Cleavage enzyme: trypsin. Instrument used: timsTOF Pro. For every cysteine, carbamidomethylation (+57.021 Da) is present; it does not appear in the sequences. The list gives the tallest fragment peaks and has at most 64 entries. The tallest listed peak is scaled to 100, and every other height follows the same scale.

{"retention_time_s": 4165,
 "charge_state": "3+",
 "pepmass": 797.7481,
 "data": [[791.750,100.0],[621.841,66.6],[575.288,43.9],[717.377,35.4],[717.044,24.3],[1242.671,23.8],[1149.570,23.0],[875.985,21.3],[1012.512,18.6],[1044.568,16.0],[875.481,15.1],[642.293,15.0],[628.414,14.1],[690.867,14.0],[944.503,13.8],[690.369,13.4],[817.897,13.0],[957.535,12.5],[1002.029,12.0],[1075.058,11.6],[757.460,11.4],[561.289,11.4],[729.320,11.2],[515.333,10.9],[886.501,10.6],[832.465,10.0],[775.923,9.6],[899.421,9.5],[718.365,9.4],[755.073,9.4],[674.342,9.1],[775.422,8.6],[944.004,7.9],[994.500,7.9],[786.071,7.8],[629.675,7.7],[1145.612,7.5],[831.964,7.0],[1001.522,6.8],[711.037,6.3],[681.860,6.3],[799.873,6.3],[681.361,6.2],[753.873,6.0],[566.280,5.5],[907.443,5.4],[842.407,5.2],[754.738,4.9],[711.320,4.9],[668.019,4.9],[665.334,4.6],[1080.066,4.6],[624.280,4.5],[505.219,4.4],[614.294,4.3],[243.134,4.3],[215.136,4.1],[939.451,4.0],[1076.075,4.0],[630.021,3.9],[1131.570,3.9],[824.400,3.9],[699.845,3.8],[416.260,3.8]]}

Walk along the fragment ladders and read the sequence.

Since the precursor at m/z 797.7481 has charge 3+, its neutral mass is 2390.222 Da.

Starting from water plus a proton (19.018), the y series reads from the C-terminus:
y(n) 416.260: +397.242 = a gap, left open
y(n) 515.333: +99.073 = V
y(n) 628.414: +113.081 = L/I
y(n) 757.460: +129.046 = E
y(n) 886.501: +129.041 = E
y(n) 957.535: +71.034 = A
y(n) 1044.568: +87.033 = S
y(n) 1145.612: +101.044 = T
y(n) 1242.671: +97.059 = P
Mass difference, last y ion to MH+: 1148.56 = a gap, left open

b series, read from the N-terminus, starting from a proton (1.007):
b2 243.134: +242.127 = a gap, perhaps E + L/I, or K + N
b(n) 642.293: +399.159 = a gap, left open
b(n) 729.320: +87.027 = S
b(n) 842.407: +113.087 = L/I
b(n) 899.421: +57.014 = G
b(n) 1012.512: +113.091 = L/I
b(n) 1149.570: +137.058 = H

Combined: [gap 242.127][gap 399.159]SLGLHPTSAEELV[gap 397.242]. These steps give only the mass of each gap. I and L are not distinguished.

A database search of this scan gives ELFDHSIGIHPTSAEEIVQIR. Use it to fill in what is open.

242.127: EL, 242.127 by calculation
399.159: FDH, 399.154 by calculation
397.242: QIR, 397.244 by calculation
Its calculated mass is 2390.223 Da, and the precursor gives 2390.222.

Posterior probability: 99%
Peak assignments:
791.750 parent-H2O^3
621.841 y_11^2
575.288 b_10^2
717.377 y_19^3 M+1
717.044 y_19^3
1242.671 y_11
1149.570 b_10
875.985 y_16^2 M+1
1012.512 b_9
1044.568 y_9
875.481 y_16^2
642.293 b_5
628.414 y_5
690.867 y_12^2 M+1
944.503 y_17^2 M+1
690.369 y_12^2
817.897 b_15^2
957.535 y_8
1002.029 y_18^2 M+1
1075.058 y_19^2
757.460 y_6
729.320 b_6
515.333 y_4
886.501 y_7
832.465 y_15^2 M+1
775.923 y_14^2 M+1
899.421 b_8
755.073 y_20^3 M+1
674.342 b_12^2
775.422 y_14^2
944.004 y_17^2
994.500 b_9-H2O
1145.612 y_10
831.964 y_15^2
1001.522 y_18^2
681.860 y_12-NH3^2
681.361 y_12-H2O^2
566.280 b_10-H2O^2
842.407 b_7
754.738 y_20^3
668.019 y_18^3
665.334 b_12-H2O^2
624.280 b_5-H2O
614.294 a_5
243.134 b_2
1131.570 b_10-H2O
824.400 b_7-H2O
416.260 y_3